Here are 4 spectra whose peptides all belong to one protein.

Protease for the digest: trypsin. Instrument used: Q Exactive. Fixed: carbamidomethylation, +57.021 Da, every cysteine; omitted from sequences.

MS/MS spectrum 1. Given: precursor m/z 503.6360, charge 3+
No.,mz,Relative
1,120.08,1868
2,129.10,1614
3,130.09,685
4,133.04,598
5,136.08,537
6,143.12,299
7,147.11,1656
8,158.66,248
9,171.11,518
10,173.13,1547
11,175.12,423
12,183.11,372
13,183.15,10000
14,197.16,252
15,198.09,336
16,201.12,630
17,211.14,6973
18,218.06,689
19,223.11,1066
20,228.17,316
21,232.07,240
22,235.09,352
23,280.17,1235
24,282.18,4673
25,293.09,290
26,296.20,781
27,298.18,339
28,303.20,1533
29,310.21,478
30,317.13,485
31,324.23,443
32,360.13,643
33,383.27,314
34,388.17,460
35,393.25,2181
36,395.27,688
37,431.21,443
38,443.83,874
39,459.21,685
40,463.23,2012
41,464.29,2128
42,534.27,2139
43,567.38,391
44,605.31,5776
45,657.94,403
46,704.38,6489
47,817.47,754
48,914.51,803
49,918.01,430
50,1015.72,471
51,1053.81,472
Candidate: LSLPLAPIVAACGVK
Confidence in the match: 0.99
Identified fragments: y1-H2O 129.10, y1-NH3 130.09, imm(C(cam)) 133.04, y1 147.11, a2 173.13, b2-H2O 183.11, b2 201.12, y2-H2O 228.17, int SLP-H2O 280.17, int PLA 282.18, b3-H2O 296.20, int SLP 298.18, y3 303.20, int PIV 310.21, int CGV 317.13, int LPL 324.23, int AACG 360.13, int ACGV 388.17, b4-H2O 393.25, int LPLA 395.27, y4 463.23, y5 534.27, y6 605.31, y7 704.38, y8 817.47, y9 914.51

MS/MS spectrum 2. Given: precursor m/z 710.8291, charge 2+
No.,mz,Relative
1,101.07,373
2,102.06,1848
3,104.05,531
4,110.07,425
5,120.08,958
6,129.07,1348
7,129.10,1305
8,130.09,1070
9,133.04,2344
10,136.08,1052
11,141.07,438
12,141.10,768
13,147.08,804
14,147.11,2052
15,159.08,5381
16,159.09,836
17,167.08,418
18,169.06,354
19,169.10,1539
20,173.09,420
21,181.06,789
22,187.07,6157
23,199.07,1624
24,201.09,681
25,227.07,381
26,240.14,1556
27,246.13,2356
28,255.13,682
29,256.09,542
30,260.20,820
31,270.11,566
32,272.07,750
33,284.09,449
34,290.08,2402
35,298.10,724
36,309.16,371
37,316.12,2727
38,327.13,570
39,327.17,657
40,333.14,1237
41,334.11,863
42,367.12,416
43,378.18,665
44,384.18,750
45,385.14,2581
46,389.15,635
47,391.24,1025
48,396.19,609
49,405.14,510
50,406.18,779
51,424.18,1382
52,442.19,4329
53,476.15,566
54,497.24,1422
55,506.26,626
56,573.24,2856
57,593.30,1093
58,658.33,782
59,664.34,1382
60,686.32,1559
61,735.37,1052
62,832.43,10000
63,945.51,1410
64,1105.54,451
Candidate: DAECLPAASDMIK
Confidence in the match: 0.99
Identified fragments: imm(E) 102.06, imm(M) 104.05, y1-H2O 129.10, y1-NH3 130.09, imm(C(cam)) 133.04, int PA-CO 141.10, y1 147.11, a2 159.08, b2-H2O 169.06, int PA 169.10, int AE-CO 173.09, b2 187.07, int AE 201.09, int PAA 240.14, y2 260.20, int EC-H2O 272.07, int EC 290.08, b3-H2O 298.10, b3 316.12, int PAAS 327.17, int SDM 334.11, y3 391.24, int ASDM 405.14, int PAASD 442.19, b4 476.15, y4 506.26, int PAASDM 573.24, y5 593.30, y6 664.34, y7 735.37, y8 832.43, y9 945.51, y10 1105.54

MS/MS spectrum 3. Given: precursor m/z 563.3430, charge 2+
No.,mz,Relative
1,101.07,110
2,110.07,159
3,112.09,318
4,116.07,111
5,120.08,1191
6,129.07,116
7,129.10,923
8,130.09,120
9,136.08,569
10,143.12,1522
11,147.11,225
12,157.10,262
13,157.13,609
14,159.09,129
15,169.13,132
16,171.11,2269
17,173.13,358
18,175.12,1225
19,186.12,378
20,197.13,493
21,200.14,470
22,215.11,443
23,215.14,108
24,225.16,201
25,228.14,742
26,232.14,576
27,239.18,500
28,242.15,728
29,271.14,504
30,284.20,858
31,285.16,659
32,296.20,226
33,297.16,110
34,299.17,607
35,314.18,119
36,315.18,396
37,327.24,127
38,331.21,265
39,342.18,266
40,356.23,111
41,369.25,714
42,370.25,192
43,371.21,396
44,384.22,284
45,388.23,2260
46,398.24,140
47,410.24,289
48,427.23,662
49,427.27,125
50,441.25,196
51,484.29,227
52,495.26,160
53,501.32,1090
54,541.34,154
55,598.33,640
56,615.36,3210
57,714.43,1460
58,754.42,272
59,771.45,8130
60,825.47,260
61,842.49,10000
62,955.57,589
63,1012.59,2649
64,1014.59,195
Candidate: IGIAGVNLGVGR
Confidence in the match: 0.99
Identified fragments: int AG-CO 101.07, imm(R-NH3) 112.09, int AG 129.07, int GV-CO 129.10, a2 143.12, int GV 157.10, b2 171.11, y1 175.12, int NL-CO 200.14, y2-NH3 215.11, int NL 228.14, y2 232.14, int GIA 242.15, int GVN 271.14, b3 284.20, int NLG 285.16, int GIAG 299.17, y3-NH3 314.18, y3 331.21, int AGVN 342.18, y4-NH3 371.21, int GVNL 384.22, y4 388.23, y5-NH3 484.29, y5 501.32, y6-NH3 598.33, y6 615.36, y7 714.43, y8-NH3 754.42, y8 771.45, y9-NH3 825.47, y9 842.49, y10 955.57, y11 1012.59

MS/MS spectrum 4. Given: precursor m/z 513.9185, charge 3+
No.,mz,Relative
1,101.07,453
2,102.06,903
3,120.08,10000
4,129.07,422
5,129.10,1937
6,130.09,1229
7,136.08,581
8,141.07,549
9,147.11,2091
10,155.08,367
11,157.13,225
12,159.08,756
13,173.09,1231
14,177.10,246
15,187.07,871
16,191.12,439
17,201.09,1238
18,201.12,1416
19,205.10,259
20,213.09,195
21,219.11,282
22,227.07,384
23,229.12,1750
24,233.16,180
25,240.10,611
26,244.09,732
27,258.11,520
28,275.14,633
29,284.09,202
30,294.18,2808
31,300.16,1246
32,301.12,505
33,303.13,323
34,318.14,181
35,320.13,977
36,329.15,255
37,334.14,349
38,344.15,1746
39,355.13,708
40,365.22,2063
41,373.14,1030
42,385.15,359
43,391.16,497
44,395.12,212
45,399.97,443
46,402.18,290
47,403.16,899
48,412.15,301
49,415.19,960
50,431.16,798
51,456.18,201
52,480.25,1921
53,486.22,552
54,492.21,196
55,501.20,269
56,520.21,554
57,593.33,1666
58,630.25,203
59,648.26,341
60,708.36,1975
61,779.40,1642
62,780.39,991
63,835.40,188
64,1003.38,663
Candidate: AEQDGFIADIDAFK
Confidence in the match: 0.99
Identified fragments: imm(Q) 101.07, imm(E) 102.06, imm(F) 120.08, y1-H2O 129.10, y1-NH3 130.09, y1 147.11, int AD-CO 159.08, a2 173.09, int GF-CO 177.10, int AD 187.07, int AF-CO 191.12, b2 201.09, int DI-CO 201.12, int GF 205.10, int AF 219.11, int DI 229.12, int EQ-H2O 240.10, int QD 244.09, int EQ 258.11, y2 294.18, int IAD 300.16, int QDG 301.12, int DGF 320.13, b3 329.15, int DAF 334.14, int DID 344.15, int EQD-H2O 355.13, y3 365.22, int EQD 373.14, int ADID 415.19, y4 480.25, b5 501.20, y5 593.33, b6-H2O 630.25, b6 648.26, y6 708.36, y7 779.40

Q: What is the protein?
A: thymidine phosphorylase (HMPREF9195_00542, A0AA87TFQ6, Treponema medium).

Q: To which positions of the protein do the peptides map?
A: LSLPLAPIVAACGVK (96-110), AEQDGFIADIDAFK (345-358), IGIAGVNLGVGR (359-370), DAECLPAASDMIK (406-418).

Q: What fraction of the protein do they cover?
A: The peptides include 54 of the 443 residues of the protein (12%).